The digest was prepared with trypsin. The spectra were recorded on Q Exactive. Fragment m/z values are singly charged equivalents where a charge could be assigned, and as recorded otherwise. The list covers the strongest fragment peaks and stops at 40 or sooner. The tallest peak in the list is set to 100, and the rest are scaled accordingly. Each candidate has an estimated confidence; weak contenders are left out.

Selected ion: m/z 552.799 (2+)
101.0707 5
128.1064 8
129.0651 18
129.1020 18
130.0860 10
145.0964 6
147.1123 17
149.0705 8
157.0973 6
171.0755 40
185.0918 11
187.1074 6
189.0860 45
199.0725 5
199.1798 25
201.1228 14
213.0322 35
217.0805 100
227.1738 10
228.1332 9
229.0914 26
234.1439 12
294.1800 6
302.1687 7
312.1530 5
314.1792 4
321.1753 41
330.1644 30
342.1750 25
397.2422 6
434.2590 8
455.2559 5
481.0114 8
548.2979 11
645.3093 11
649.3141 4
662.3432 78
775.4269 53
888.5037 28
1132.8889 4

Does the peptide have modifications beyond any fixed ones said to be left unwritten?
No reportable modification.

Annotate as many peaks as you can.
  129.1020 y1-H2O+
  130.0860 y1-NH3+
  147.1123 y1+
  189.0860 a2+
  199.0725 b2-H2O+
  199.1798 int(LI-CO)
  201.1228 int(IS)
  217.0805 b2+
  227.1738 int(LI)
  228.1332 int(IN)
  229.0914 int(NN)
  234.1439 y2+
  302.1687 a3+
  312.1530 b3-H2O+
  321.1753 y3+
  330.1644 b3+
  342.1750 int(INN)
  434.2590 y4+
  455.2559 int(LINN)
  548.2979 y5+
  662.3432 y6+
  775.4269 y7+
  888.5037 y8+

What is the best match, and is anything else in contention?
TDLINNISSK (confidence 0.99)

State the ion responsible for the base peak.
m/z: 217.0805 | Ion: b2+ | Description: the first 2 residues (TD), charge 1+